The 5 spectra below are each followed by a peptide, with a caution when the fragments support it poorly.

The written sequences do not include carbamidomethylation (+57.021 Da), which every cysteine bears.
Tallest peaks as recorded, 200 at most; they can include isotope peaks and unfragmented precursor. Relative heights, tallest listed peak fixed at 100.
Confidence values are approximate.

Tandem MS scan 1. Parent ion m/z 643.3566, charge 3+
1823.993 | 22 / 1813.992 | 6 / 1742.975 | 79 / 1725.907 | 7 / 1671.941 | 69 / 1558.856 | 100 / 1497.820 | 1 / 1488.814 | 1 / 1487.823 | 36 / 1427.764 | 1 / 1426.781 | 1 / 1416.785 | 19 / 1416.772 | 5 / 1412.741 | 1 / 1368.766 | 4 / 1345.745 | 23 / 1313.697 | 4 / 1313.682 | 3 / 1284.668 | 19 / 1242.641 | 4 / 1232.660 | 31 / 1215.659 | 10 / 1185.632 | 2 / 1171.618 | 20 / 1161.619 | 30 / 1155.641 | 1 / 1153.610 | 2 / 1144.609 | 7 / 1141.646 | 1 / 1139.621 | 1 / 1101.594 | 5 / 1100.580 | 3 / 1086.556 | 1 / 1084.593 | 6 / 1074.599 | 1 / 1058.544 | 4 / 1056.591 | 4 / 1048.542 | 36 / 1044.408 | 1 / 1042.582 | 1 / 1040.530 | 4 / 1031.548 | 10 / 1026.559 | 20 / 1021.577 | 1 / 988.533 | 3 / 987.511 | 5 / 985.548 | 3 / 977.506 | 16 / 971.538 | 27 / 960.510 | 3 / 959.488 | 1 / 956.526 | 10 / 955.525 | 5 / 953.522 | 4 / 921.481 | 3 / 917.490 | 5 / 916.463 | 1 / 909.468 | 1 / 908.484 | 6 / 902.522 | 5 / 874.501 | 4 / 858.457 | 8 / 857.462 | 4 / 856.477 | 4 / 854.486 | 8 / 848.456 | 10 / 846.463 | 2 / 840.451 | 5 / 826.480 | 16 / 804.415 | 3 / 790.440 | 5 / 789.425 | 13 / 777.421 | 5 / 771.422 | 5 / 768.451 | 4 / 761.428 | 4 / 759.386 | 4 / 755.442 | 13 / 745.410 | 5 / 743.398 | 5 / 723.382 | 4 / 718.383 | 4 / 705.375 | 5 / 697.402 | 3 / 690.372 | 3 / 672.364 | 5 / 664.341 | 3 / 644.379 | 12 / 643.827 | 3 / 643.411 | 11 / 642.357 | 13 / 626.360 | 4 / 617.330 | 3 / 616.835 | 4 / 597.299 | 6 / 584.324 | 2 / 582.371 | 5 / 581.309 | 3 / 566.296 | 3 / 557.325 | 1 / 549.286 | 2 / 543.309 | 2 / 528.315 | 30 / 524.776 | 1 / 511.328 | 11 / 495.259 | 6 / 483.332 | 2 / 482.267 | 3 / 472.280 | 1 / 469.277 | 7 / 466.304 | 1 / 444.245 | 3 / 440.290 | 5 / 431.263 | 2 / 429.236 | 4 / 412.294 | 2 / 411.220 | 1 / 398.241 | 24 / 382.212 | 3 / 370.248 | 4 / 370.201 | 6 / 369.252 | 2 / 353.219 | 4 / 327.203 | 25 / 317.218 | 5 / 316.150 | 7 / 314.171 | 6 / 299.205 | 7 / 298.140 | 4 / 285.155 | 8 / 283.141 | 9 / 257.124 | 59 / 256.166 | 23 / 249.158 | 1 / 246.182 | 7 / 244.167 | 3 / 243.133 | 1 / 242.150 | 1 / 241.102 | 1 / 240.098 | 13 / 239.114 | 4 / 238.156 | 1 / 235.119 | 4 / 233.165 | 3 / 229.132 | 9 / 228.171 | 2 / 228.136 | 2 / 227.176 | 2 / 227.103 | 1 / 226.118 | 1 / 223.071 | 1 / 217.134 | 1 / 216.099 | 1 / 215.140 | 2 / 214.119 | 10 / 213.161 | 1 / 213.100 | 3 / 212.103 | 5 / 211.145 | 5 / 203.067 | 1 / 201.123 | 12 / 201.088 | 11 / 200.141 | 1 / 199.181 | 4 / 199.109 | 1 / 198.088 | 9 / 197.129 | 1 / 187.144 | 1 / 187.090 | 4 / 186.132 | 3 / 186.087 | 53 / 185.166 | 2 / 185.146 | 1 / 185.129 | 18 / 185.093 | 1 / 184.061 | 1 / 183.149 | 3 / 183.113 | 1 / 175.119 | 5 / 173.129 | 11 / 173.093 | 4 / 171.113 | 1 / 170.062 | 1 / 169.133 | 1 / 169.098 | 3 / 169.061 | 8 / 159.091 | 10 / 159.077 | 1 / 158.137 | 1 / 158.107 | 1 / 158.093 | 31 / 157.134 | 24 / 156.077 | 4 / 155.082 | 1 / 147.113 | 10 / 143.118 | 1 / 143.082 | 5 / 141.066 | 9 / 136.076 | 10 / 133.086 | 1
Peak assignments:
| m/z | ion |
|---|---|
| 143.082 | internal-AA |
| 143.118 | internal-AV-CO |
| 147.113 | y1 |
| 157.134 | internal-AI-CO |
| 158.093 | a2 |
| 158.137 | internal-AI-CO 13C |
| 169.061 | b2-NH3 |
| 170.062 | b2-NH3 13C |
| 171.113 | internal-AV |
| 185.129 | internal-AI |
| 186.087 | b2 |
| 187.090 | b2 13C |
| 200.141 | internal-IN-CO |
| 212.103 | internal-NP |
| 214.119 | internal-AAA |
| 223.071 | internal-AE[Cation:Na] |
| 228.136 | internal-IN |
| 228.171 | y2-H2O |
| 229.132 | a3 |
| 239.114 | b3-H2O |
| 240.098 | b3-NH3 |
| 241.102 | b3-NH3 13C |
| 246.182 | y2 |
| 256.166 | internal-AAI |
| 257.124 | b3 |
| 283.141 | internal-PNA |
| 285.155 | internal-NAV |
| 299.205 | y3-H2O |
| 317.218 | y3 |
| 327.203 | internal-AAIA |
| 369.252 | internal-ALAI |
| 382.212 | internal-PNAV |
| 431.263 | y4 |
| 495.259 | b6-NH3 |
| 524.776 | y10++ |
| 528.315 | y5 |
| 566.296 | b7-NH3 |
| 616.835 | y12++ |
| 755.442 | y7 |
| 771.422 | y16-NH3++ |
| 826.480 | y8 |
| 959.488 | y9-H2O |
| 977.506 | y9 |
| 1048.542 | y10 |
| 1144.609 | y11-NH3 |
| 1161.619 | y11 |
| 1232.660 | y12 |
| 1345.745 | y13 |
| 1416.785 | y14 |
| 1487.823 | y15 |
| 1488.814 | y15 13C |
| 1558.856 | y16 |
| 1671.941 | y17 |
| 1742.975 | y18 |
Best candidate: NAAIAAALAIAEAINPNAVK, carrying a sodium ion in place of a proton (+21.982 Da) at an undetermined site
Confidence: 90%
Close rivals: -
Source protein: Elongation factor 3 (SMACR_03040, A0A8S8ZNZ7)

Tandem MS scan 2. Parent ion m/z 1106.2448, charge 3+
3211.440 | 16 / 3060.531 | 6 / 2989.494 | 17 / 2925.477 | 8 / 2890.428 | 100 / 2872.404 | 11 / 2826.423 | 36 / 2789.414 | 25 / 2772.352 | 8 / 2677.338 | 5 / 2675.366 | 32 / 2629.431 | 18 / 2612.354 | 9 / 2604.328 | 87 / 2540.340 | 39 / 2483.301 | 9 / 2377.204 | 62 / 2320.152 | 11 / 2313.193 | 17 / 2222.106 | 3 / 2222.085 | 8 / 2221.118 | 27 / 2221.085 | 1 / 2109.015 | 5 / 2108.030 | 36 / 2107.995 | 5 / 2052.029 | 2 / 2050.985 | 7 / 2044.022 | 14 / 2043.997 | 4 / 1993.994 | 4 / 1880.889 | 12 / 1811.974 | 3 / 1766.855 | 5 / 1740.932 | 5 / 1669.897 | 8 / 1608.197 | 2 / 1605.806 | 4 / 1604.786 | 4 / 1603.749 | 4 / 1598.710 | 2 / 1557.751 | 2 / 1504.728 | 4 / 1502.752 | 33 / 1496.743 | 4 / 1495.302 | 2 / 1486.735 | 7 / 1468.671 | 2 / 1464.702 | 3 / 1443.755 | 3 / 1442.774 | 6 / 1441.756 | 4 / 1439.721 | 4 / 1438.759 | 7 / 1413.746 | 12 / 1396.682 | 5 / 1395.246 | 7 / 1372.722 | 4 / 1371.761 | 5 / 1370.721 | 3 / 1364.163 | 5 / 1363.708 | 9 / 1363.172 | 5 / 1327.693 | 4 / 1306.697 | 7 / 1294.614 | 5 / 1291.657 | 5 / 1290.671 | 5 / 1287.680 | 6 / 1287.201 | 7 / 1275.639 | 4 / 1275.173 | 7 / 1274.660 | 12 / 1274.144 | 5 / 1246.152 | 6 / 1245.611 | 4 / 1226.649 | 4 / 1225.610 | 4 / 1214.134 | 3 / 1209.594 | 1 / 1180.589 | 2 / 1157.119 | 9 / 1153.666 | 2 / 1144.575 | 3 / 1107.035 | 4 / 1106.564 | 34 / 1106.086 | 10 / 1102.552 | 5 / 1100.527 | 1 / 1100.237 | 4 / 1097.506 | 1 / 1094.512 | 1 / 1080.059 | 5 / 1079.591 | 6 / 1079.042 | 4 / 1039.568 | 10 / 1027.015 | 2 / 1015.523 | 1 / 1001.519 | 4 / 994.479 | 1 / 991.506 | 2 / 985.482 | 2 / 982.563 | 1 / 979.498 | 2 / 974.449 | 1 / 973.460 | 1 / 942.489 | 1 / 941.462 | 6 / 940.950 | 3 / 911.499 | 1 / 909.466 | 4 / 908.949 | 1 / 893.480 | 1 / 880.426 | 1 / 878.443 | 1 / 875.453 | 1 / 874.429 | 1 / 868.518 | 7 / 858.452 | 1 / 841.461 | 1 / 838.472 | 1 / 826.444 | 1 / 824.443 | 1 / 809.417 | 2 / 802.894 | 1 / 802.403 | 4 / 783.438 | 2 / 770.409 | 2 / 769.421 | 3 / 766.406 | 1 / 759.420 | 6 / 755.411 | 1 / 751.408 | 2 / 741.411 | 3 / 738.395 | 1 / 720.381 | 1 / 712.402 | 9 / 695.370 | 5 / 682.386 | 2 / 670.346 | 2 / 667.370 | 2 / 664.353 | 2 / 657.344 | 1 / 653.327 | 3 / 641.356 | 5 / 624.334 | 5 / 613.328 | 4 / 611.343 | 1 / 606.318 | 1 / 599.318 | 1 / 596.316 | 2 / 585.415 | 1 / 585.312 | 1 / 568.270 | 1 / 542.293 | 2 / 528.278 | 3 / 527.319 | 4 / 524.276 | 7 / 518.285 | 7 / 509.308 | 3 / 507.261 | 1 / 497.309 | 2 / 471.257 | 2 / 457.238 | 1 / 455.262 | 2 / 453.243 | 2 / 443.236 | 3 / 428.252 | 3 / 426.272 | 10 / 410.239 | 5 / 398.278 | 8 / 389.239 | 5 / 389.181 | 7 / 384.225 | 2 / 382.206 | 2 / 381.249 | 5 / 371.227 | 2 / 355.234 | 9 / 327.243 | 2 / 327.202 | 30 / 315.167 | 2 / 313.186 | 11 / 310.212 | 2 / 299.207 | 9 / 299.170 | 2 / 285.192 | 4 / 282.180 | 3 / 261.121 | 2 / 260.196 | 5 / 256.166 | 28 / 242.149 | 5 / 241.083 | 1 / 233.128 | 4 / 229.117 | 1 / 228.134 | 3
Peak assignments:
| m/z | ion |
|---|---|
| 228.134 | internal-IN |
| 242.149 | internal-QI |
| 256.166 | b3 |
| 260.196 | y2 |
| 299.170 | internal-AGGL |
| 299.207 | a4 |
| 313.186 | internal-AAAV |
| 315.167 | internal-VTN |
| 327.202 | b4 |
| 371.227 | y3-H2O |
| 389.239 | y3 |
| 398.278 | a5 |
| 426.272 | b5 |
| 507.261 | y8-NH3++ |
| 509.308 | b6-H2O |
| 518.285 | y4 |
| 527.319 | b6 |
| 624.334 | b7-NH3 |
| 641.356 | b7 |
| 695.370 | b8-NH3 |
| 712.402 | b8 |
| 741.411 | y6-H2O |
| 751.408 | b9-H2O |
| 759.420 | y6 |
| 769.421 | b9 |
| 770.409 | y13-CH4SO++ |
| 802.403 | y13++ |
| 809.417 | b10-NH3 |
| 826.444 | b10 |
| 940.950 | y15++ |
| 1100.237 | precursor-NH3+++ |
| 1102.552 | y19-NH3++ |
| 1180.589 | y21-NH3++ |
| 1274.144 | y23++ |
| 1290.671 | y10 |
| 1438.759 | y12-CH4SO |
| 1486.735 | y28-NH3++ |
| 1502.752 | y12 |
| 1766.855 | y14 |
| 1880.889 | y15 |
| 1993.994 | y16 |
| 2044.022 | y18-CH4SO |
| 2050.985 | y17 |
| 2108.030 | y18 |
| 2221.118 | y19 |
| 2222.106 | y19 13C |
| 2313.193 | y21-CH4SO |
| 2320.152 | y20 |
| 2377.204 | y21 |
| 2483.301 | y23-CH4SO |
| 2540.340 | y24-CH4SO |
| 2604.328 | y24 |
| 2675.366 | y25 |
| 2772.352 | y26-NH3 |
| 2789.414 | y26 |
| 2872.404 | y27-H2O |
| 2890.428 | y27 |
| 2989.494 | y28 |
| 3060.531 | y29 |
Best candidate: LAAAVTNAGGLGVLGGINYTPDM[Oxidation]LRDQIEELK with an M+1 precursor
Confidence: 99%
Close rivals: -
Calculated mass: 3314.7180 Da
Source protein: Nitronate monooxygenase domain-containing protein (SMACR_01661, A0A8S9A171)

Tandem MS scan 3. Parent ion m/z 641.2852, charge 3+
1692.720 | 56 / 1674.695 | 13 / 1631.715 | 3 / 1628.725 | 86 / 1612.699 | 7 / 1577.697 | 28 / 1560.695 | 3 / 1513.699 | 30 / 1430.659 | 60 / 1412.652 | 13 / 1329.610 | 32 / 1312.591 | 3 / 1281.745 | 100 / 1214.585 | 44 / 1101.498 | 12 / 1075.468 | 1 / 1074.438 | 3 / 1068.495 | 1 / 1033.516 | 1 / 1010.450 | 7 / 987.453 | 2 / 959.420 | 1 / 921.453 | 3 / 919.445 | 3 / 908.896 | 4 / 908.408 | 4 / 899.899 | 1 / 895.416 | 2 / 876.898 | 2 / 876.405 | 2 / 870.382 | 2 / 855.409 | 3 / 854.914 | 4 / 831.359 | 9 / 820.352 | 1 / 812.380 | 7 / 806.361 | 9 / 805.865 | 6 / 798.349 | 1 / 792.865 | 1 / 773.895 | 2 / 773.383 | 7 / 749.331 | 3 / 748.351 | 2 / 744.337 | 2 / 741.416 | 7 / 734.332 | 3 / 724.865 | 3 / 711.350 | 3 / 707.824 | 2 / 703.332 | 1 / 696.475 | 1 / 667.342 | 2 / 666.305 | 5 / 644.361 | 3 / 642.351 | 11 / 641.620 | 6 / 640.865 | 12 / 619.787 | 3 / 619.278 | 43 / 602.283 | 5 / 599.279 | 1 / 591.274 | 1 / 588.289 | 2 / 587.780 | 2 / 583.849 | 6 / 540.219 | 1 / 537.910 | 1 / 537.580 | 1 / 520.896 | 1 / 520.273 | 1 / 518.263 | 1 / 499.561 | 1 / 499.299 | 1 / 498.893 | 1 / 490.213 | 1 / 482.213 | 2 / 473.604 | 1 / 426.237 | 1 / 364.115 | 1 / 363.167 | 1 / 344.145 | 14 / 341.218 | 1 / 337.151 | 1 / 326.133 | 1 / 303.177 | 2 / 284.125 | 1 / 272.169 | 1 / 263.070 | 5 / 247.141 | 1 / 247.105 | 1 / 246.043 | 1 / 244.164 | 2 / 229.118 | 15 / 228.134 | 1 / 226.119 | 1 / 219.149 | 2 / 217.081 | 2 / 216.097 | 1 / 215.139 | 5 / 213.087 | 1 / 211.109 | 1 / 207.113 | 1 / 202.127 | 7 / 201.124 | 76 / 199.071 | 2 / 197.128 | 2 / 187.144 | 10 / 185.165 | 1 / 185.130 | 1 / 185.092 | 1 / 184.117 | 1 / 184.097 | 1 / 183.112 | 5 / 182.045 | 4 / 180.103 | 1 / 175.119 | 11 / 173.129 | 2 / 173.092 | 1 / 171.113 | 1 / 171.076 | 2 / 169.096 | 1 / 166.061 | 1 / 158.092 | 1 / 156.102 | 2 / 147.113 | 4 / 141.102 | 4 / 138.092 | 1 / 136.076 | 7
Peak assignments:
| m/z | ion |
|---|---|
| 158.092 | y1-NH3 |
| 175.119 | y1 |
| 185.092 | internal-PD-CO |
| 199.071 | internal-TD-H2O |
| 201.124 | a2 |
| 202.127 | a2 13C |
| 211.109 | b2-H2O |
| 213.087 | internal-PD |
| 217.081 | internal-TD |
| 228.134 | internal-LN |
| 229.118 | b2 |
| 263.070 | internal-DM[Oxidation] |
| 326.133 | b3-H2O |
| 344.145 | b3 |
| 364.115 | internal-DM[Oxidation]T |
| 482.213 | y3 |
| 599.279 | y9-NH3++ |
| 619.278 | y4 |
| 831.359 | y6 |
| 870.382 | b8-CH4SO |
| 987.453 | y7 |
| 1101.498 | y8 |
| 1214.585 | y9 |
| 1312.591 | y10-NH3 |
| 1329.610 | y10 |
| 1412.652 | y11-H2O |
| 1430.659 | y11 |
| 1513.699 | y12-CH4SO |
| 1577.697 | y12 |
| 1628.725 | y13-CH4SO |
| 1674.695 | y13-H2O |
| 1692.720 | y13 |
Best candidate: DLDM[Oxidation]TDLNRPDHFCR with an M+1 precursor
Confidence: 99%
Close rivals: -
Calculated mass: 1919.8254 Da
Source protein: Uncharacterized protein (SMACR_01630, A0A8S8ZWR4)

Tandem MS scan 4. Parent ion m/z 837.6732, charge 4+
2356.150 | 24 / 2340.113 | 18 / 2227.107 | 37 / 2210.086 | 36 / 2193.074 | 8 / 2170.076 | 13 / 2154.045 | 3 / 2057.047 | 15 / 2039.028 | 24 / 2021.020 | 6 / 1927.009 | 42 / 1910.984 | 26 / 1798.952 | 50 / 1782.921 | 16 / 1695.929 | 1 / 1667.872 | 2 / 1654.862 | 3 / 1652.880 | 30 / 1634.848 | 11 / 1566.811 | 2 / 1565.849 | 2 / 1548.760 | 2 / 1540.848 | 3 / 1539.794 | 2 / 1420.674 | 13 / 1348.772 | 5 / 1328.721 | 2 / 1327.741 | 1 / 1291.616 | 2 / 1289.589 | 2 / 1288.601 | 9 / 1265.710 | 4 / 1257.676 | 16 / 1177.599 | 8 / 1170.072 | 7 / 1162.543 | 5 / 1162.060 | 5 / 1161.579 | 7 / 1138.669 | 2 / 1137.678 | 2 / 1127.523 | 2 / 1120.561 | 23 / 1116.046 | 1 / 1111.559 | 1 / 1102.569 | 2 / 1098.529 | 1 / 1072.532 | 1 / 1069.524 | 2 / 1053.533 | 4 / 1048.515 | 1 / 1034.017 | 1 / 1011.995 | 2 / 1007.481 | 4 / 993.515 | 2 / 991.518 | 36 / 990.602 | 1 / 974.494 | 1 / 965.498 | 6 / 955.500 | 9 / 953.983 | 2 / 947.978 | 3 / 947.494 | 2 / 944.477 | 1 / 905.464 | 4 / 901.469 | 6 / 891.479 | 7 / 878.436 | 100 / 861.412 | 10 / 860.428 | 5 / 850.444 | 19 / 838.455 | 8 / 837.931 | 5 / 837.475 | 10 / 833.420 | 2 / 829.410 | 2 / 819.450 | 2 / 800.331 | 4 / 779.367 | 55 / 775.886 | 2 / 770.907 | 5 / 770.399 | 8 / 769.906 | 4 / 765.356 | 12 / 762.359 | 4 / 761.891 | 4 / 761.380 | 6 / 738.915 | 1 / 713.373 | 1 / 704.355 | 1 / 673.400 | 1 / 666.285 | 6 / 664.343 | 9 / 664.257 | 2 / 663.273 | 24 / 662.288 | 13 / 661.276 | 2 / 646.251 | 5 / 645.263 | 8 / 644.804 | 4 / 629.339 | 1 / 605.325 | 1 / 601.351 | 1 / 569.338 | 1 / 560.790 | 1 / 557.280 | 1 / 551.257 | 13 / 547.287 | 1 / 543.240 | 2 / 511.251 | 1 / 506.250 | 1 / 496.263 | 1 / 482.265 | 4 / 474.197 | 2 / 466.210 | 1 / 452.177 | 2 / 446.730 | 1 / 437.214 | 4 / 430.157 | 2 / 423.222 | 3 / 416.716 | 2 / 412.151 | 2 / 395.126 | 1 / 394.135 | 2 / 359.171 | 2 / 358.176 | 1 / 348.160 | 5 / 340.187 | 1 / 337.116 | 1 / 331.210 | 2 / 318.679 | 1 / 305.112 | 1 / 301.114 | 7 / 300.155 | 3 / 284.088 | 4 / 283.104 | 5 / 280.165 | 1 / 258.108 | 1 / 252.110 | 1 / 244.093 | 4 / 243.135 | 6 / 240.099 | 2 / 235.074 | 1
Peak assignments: none
Best candidate: not identified

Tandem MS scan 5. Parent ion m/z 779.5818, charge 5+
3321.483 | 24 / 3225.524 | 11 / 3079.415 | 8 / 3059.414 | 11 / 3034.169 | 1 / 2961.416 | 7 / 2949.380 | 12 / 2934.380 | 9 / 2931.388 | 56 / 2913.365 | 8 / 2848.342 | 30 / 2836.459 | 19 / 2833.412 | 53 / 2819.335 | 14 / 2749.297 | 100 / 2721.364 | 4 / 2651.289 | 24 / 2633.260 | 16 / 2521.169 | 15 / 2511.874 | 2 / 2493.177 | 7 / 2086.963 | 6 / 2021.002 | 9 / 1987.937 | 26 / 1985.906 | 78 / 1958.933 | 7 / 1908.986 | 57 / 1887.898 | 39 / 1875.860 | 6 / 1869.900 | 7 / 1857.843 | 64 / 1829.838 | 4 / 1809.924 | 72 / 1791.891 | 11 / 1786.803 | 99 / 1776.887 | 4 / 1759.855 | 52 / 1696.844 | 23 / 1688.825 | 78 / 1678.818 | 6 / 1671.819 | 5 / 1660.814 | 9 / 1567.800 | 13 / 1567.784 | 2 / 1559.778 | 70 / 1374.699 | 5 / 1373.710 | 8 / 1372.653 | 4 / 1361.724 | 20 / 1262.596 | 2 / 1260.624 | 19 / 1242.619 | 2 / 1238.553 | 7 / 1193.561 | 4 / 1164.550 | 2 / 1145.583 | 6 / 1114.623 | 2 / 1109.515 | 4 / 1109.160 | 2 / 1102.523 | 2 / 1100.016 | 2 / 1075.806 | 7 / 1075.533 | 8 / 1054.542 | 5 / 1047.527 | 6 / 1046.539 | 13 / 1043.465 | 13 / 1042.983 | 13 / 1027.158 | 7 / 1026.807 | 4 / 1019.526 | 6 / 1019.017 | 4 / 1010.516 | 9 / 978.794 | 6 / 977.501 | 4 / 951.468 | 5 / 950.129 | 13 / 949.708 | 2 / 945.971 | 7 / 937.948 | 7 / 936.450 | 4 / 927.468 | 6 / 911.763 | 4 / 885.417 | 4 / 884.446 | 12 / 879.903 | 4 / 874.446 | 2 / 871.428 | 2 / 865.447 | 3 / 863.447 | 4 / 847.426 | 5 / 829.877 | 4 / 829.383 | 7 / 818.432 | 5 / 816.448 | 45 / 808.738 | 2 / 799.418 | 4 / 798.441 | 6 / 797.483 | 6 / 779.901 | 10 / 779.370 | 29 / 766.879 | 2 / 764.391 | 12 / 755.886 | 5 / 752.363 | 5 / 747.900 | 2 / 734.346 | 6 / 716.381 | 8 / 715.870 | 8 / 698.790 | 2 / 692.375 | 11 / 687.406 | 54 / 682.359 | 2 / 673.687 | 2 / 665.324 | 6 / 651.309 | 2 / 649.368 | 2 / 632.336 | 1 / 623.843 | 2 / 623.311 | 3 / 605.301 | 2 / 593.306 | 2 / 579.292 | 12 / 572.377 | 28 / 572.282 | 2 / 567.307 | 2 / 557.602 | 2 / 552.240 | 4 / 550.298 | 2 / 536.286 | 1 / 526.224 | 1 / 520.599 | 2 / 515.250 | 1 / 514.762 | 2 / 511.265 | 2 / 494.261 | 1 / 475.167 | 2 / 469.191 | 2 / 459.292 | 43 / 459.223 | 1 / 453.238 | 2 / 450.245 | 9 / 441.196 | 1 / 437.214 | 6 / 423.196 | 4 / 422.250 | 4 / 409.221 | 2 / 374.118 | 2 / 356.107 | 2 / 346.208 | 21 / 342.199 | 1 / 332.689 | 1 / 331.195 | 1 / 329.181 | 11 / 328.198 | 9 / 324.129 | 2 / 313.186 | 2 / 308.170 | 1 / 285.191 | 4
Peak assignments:
| m/z | ion |
|---|---|
| 285.191 | a4 |
| 308.170 | internal-GHL |
| 313.186 | b4 |
| 324.129 | internal-EGH |
| 328.198 | y3-H2O |
| 329.181 | y3-NH3 |
| 346.208 | y3 |
| 356.107 | internal-EED-H2O |
| 374.118 | internal-EED |
| 422.250 | a5 |
| 423.196 | internal-GVHE |
| 437.214 | internal-HEIG |
| 450.245 | b5 |
| 459.292 | y4 |
| 475.167 | internal-TEED |
| 514.762 | y9-H2O++ |
| 515.250 | y9-NH3++ |
| 567.307 | b11++ |
| 572.377 | y5 |
| 579.292 | b6 |
| 623.843 | b12++ |
| 687.406 | y6 |
| 692.375 | b7 |
| 715.870 | b14-H3PO4++ |
| 755.886 | y13++ |
| 798.441 | y7-H2O |
| 799.418 | y7-NH3 |
| 816.448 | y7 |
| 829.383 | b15++ |
| 927.468 | y8-H2O |
| 950.129 | b26+++ |
| 977.501 | b10 |
| 1010.516 | y18-NH3++ |
| 1019.017 | y18++ |
| 1019.526 | y18++ 13C |
| 1026.807 | b28+++ |
| 1042.983 | b19++ |
| 1046.539 | y9 |
| 1054.542 | y19++ |
| 1145.583 | y10 |
| 1242.619 | y11-H2O |
| 1260.624 | y11 |
| 1361.724 | b13 |
| 1372.653 | y24-NH3++ |
| 1373.710 | y12 |
| 1559.778 | b15-H3PO4 |
| 1567.800 | y14 |
| 1678.818 | y15-H2O |
| 1688.825 | b16-H3PO4 |
| 1696.844 | y15 |
| 1759.855 | b17-H3PO4 |
| 1786.803 | b16 |
| 1791.891 | y16-H2O |
| 1809.924 | y16 |
| 1829.838 | b33-H2O++ |
| 1857.843 | b17 |
| 1887.898 | b18-H3PO4 |
| 1908.986 | y17 |
| 1985.906 | b18 |
| 2493.177 | a23 |
| 2521.169 | b23 |
| 2651.289 | b25-H3PO4 |
| 2749.297 | b25 |
| 2848.342 | b26 |
| 2931.388 | b27-H2O |
| 2934.380 | y26-H3PO4 |
| 2949.380 | b27 |
Best candidate: VGGVHEIGLDRIDS[Phospho]EEAQVIEGHLDVTEEDLLQAK
Confidence: 98%
Close rivals: -
Calculated mass: 3892.8732 Da
Mass error: -0.1 ppm
Source protein: OPT oligopeptide transporter (SMACR_03063, A0A8S8ZU29)

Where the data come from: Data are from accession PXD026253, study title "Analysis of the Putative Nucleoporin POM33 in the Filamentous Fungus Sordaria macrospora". The sample was prepared from Sordaria macrospora. The digesting enzyme was trypsin. Instrument: Q Exactive HF. These are deconvoluted peaks, so an ion of higher charge, the precursor included, can appear at its 1+ m/z.